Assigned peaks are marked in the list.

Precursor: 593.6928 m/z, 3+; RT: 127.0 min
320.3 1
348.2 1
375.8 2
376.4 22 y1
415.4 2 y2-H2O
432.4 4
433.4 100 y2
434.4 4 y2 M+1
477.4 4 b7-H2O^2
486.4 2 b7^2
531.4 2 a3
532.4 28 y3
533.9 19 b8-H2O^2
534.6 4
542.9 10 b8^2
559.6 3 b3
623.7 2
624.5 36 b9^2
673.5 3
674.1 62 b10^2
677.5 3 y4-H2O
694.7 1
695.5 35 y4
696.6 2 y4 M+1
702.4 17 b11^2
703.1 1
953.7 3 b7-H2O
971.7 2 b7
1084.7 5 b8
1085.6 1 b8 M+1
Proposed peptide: [+229.1629]-DITPTLTLYVGK[+229.1629]
Reliability: secure
Other contenders: none
PTMs: a TMT 6/10/11-plex tag on the N-terminus and a TMT 6/10/11-plex tag on K12
Molecular formula: C77[13C]8H141N15[15N]2O23
Theoretical neutral mass: 1778.0595 Da
Error: -1.7 ppm
Bond coverage: 6 of 11
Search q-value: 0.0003
Protein match: Haptoglobin (Hp, Q61646)
Location: 157-168
Organism: Mus musculus
Observed mass: 1778.057 Da

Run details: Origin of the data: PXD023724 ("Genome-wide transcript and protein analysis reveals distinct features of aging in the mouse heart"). The sample derives from Mus musculus. Sample conditions: strain: Diversity Outbred; material: heart; mixed in run: 10 mice of ages 6, 12 and 18 months, both sexes. The digesting enzyme was trypsin. Which instrument and fragmentation? Orbitrap Fusion and CID. Low-resolution MS/MS; allow 0.5 m/z on fragment masses.